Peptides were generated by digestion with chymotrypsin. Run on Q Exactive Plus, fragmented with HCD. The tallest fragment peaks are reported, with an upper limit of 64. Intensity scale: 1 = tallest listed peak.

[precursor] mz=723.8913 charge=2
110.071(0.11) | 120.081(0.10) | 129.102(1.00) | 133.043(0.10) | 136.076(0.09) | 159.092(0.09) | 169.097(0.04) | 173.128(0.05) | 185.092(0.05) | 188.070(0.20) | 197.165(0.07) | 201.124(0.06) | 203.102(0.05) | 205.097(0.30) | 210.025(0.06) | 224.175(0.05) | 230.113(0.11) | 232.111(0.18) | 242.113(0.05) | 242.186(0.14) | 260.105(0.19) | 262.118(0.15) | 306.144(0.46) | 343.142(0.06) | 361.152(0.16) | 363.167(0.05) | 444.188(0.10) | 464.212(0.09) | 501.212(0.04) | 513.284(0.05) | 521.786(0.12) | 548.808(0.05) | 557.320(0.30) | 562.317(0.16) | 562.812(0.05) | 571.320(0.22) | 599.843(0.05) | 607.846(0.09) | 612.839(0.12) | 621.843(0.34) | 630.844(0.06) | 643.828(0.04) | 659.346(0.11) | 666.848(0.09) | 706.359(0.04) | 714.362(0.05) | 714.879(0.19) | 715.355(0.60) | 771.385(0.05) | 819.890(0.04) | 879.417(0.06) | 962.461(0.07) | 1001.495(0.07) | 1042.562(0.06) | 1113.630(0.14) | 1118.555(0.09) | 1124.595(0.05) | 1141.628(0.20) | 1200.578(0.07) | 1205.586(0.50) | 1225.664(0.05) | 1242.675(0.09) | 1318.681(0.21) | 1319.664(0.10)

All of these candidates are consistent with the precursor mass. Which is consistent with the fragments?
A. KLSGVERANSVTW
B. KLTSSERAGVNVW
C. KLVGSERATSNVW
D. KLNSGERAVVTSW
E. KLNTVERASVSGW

A, that is, KLSGVERANSVTW. b and y ion matches: 13 for A, 6 for B, 7 for C, 6 for D and 7 for E.

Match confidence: confident
Peak labels:
205.097 → y(1)
306.144 → y(2)
962.461 → y(8)
1118.555 → y(10)
1205.586 → y(11)
1318.681 → y(12)
242.186 → b(2)
1042.562 → b(10)
521.786 → b(10)^2
1141.628 → b(11)
571.320 → b(11)^2
1242.675 → b(12)
621.843 → b(12)^2
224.175 → b(2)-H2O
1124.595 → b(11)-NH3
562.317 → b(11)-H2O^2
562.812 → b(11)-NH3^2
1225.664 → b(12)-NH3
612.839 → b(12)-H2O^2
1113.630 → a(11)
714.879 → parent-H2O^2
173.128 → int LS-CO
201.124 → int LS
159.092 → imm W